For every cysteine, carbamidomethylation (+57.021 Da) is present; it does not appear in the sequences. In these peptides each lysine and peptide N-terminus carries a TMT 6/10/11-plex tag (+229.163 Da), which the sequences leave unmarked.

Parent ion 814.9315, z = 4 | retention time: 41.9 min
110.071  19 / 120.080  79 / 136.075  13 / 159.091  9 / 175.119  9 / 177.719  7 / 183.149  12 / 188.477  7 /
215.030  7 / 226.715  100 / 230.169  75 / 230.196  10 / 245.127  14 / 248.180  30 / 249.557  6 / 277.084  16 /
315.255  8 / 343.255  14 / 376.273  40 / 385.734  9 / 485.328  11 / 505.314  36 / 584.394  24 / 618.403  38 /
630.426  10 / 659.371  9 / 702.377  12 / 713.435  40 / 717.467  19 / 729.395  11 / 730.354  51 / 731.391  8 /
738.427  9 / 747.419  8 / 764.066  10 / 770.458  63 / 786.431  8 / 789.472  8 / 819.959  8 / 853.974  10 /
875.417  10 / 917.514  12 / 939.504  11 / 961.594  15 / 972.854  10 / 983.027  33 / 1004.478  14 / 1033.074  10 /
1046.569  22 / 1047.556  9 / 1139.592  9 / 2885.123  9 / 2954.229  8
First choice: LAAVEGFEM[Oxidation]VSGDEKEEPFVLEK 99%
Chemical formula: C138[13C]12H237N28[15N]3O46S
Calculated mass: 3255.7193 Da
Bonds covered: 14 of 22
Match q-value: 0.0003
Explained peaks: 120.080 = immonium F, 230.169 = whole tag, 245.127 = int PF, 277.084 = int EM[Oxidation], 315.255 = a1+, 343.255 = b1+, 376.273 = y1+, 485.328 = b3+, 505.314 = y2+, 584.394 = b4+, 618.403 = y3+, 713.435 = b5+, 717.467 = y4+, 770.458 = b6+, 917.514 = b7+, 939.504 = y12++, 961.594 = y6+, 983.027 = y13++, 1046.569 = b8+, 1047.556 = b8+ 13C

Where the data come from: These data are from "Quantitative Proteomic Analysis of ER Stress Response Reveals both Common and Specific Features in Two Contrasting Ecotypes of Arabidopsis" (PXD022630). Derived from Arabidopsis thaliana. The sample: material: whole seedlings. Digestion enzyme: trypsin. The instrument in this experiment was Q Exactive; ions were fragmented by HCD.